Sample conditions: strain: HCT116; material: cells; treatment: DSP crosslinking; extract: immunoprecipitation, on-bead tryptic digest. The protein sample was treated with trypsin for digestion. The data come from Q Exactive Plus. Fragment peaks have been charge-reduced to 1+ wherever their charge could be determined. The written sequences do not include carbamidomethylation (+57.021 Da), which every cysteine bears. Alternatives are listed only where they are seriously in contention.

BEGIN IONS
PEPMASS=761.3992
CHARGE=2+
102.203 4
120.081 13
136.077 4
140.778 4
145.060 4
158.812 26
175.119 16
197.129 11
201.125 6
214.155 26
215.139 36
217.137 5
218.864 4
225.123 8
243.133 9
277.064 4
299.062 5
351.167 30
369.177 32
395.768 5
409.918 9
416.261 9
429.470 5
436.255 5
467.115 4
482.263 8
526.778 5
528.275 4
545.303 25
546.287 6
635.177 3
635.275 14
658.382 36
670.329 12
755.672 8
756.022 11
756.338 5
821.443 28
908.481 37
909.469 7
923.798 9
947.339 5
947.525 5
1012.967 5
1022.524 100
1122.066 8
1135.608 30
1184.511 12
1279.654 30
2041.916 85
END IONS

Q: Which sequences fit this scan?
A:
1. ELGSLNSYLEQLR (secure, 99%)

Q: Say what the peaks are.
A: 1022.524: y8, 908.481: y7, 658.382: y5, 215.139: a2, 369.177: b4-H2O, 1279.654: y11, 1135.608: y9, 821.443: y6, 545.303: y4, 175.119: y1, 416.261: y3, 243.133: b2, 225.123: b2-H2O, 482.263: b5-H2O, 201.125: SL internal, 528.275: y4-NH3, 136.077: imm. Y, 145.060: GS internal

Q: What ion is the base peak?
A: That peak, m/z 1022.524, is y8: the last 8 residues (NSYLEQLR), charge 1+.

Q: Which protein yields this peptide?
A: Tripartite motif-containing protein 72 (TRIM72, Q6ZMU5), residues 208 to 220.

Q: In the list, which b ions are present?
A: b2.

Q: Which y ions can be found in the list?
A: y1, y3, y4, y5, y6, y7, y8, y9 and y11.